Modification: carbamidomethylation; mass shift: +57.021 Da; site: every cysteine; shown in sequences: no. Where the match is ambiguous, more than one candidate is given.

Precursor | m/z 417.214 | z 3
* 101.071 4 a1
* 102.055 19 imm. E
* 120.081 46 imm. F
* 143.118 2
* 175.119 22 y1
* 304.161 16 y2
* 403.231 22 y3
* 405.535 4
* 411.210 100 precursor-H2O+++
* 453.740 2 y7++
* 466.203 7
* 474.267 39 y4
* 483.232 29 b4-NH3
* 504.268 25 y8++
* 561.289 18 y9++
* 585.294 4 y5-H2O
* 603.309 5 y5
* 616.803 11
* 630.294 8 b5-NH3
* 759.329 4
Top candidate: QNTRFEAVER (prob. 99%)
Elemental formula: C52H84N18O18 | Calculated monoisotopic mass: 1248.6211 Da | Intensity explained: 93% | Bond coverage: 8 of 9 | Source protein: Trigger factor (tig, Q88KJ1) | Organism: Pseudomonas putida

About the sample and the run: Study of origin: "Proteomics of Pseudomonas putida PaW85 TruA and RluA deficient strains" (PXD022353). Sample: Pseudomonas putida KT2440. Digest: trypsin. The mass spectrometer was LTQ Orbitrap XL.